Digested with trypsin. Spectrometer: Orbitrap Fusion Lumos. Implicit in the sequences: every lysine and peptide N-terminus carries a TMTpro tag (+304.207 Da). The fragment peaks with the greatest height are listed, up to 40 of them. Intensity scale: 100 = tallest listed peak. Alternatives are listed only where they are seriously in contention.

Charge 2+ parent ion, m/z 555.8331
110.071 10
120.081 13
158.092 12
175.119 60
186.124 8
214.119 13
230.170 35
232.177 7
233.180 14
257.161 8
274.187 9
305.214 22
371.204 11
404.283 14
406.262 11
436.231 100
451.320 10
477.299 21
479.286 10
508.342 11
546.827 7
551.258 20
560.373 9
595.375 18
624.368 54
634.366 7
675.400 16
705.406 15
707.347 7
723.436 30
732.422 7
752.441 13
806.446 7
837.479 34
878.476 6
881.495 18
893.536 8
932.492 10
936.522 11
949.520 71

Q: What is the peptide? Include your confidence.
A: TAFVNVR [high]

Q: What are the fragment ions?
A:
- imm F, 120.081
- y1-NH3, 158.092
- y1, 175.119
- y2-NH3, 257.161
- y2, 274.187
- intact tag, 305.214
- y3-NH3, 371.204
- b1, 406.262
- b2, 477.299
- prec-H2O 2+, 546.827
- b3, 624.368
- y5, 634.366
- y6, 705.406
- b4, 723.436
- b5, 837.479

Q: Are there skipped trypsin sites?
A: Zero.

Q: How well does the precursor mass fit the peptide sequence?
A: From the calculated m/z, 555.8332, an error of -0.1 ppm follows.

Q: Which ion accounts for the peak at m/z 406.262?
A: The ion b1 gives the peak at m/z 406.262; it corresponds to the first residue (T), charge 1+.